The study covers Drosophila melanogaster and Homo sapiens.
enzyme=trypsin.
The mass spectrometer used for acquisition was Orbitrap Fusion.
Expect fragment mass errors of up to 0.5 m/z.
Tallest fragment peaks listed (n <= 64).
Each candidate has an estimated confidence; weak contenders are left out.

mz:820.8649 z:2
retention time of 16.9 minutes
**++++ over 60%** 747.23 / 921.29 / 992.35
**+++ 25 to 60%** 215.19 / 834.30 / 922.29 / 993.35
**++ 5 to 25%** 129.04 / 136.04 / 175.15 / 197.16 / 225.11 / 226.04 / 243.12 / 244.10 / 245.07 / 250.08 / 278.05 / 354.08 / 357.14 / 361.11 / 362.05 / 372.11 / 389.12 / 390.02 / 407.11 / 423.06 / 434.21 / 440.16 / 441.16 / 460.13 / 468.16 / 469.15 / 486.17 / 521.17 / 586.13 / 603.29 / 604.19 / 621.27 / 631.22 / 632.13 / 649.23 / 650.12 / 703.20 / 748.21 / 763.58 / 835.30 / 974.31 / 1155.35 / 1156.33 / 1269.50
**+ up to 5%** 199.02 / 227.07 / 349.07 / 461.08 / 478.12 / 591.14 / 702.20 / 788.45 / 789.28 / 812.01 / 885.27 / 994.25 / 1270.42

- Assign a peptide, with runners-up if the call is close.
  #1 ELENYASSPESC(cam)VR (near certain)

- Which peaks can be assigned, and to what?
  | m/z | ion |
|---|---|
| 136.04 | imm. Y |
| 175.15 | y1 |
| 215.19 | a2 |
| 225.11 | b2-H2O |
| 243.12 | b2 |
| 354.08 | b3-H2O |
| 372.11 | b3 |
| 434.21 | y3 |
| 468.16 | b4-H2O |
| 486.17 | b4 |
| 521.17 | y4 |
| 621.27 | a5 |
| 631.22 | b5-H2O |
| 649.23 | b5 |
| 702.20 | b6-H2O |
| 703.20 | b6-NH3 |
| 747.23 | y6 |
| 748.21 | y6 13C |
| 789.28 | b7-H2O |
| 834.30 | y7 |
| 835.30 | y7 13C |
| 921.29 | y8 |
| 922.29 | y8 13C |
| 992.35 | y9 |
| 993.35 | y9 13C |
| 1155.35 | y10 |
| 1156.33 | y10 13C |
| 1269.50 | y11 |
| 1270.42 | y11 13C |

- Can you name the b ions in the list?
  b2, b3, b4 and b5.

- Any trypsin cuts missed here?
  The peptide contains none.